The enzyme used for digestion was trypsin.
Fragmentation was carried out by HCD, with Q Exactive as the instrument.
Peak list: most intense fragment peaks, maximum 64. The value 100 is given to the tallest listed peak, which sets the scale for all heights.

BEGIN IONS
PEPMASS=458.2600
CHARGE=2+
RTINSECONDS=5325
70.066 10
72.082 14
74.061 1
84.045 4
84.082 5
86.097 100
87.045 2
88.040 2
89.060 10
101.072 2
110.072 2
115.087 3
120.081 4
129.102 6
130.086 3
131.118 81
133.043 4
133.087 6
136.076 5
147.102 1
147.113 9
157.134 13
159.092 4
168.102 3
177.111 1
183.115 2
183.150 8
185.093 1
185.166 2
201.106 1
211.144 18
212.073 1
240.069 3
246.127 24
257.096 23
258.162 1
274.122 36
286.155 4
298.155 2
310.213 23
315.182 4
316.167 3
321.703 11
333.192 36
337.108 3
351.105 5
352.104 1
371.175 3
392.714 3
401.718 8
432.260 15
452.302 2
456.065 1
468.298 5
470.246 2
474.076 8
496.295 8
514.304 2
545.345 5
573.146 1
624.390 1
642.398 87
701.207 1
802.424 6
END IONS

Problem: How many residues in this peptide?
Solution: 7 residues in total.

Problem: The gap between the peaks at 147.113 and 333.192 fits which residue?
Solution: Gap 186.079: tryptophan (W), residue mass 186.079.

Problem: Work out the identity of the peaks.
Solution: 147.113: y1 +K, 333.192: y2 +W, 432.260: y3 +V, 545.345: y4 +L, 642.398: y5 +P, 321.703: y5++, 802.424: y6 +C(cam), 401.718: y6++, 274.122: b2 +LC(cam), 371.175: b3 +P, 129.102: y1-H2O, 130.086: y1-NH3, 315.182: y2-H2O, 316.167: y2-NH3, 246.127: a2, 183.150: int(PL-CO), 211.144: int(PL), 258.162: int(VW-CO), 286.155: int(VW), 310.213: int(PLV), 470.246: int(C(cam)PLV), 496.295: int(PLVW), 70.066: Imm-P, 72.082: Imm-V, 84.082: Imm-K-NH3, 86.097: Imm-L/I, 133.043: Imm-C(cam), 159.092: Imm-W

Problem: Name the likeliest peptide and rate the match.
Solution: LC(cam)PLVWK
Estimated confidence: 99%